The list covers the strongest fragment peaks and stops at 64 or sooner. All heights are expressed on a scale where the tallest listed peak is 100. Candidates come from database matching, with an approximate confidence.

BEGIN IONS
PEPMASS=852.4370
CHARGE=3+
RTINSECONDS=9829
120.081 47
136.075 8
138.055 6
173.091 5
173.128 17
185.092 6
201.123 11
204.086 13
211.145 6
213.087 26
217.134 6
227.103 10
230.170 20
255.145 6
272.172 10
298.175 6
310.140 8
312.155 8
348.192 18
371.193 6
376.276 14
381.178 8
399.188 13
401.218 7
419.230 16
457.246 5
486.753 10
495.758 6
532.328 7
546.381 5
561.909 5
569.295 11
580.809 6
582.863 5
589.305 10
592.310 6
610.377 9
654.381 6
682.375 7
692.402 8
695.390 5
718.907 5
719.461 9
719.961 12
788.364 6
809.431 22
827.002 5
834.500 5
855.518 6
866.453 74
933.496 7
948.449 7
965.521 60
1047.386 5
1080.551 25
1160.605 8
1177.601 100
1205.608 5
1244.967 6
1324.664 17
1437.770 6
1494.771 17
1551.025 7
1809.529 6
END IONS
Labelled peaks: 272.17 [y2], 532.33 [y4], 695.39 [y5], 809.43 [y7], 866.45 [y8], 965.52 [y9], 1080.55 [y10], 1177.60 [y11], 589.31 [y11²⁺], 1324.66 [y12], 1494.77 [y14], 201.12 [b2], 348.19 [b3], 419.23 [b4], 948.45 [b9], 255.15 [y2-NH3], 401.22 [b4-H2O], 173.13 [a2], 173.09 [int TA], 185.09 [int PD-CO], 211.15 [int LP], 213.09 [int PD], 227.10 [int PE], 312.16 [int PDV], 399.19 [int PETA], 569.30 [int PETAIG], 120.08 [F immonium], 136.08 [Y immonium]
Ranking: {"SLFAMPETAIGLFPDVGGGYFLPR": 0.99}
Molecular formula: C121H179N27O32S; Explained intensity: 68%; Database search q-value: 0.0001; Precursor neutral mass: 2554.289 Da

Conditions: The sample derives from Felis catus. Sample details: material: kidney medulla. Peptides were generated by digestion with trypsin. Note that the instrument was Orbitrap Fusion Lumos.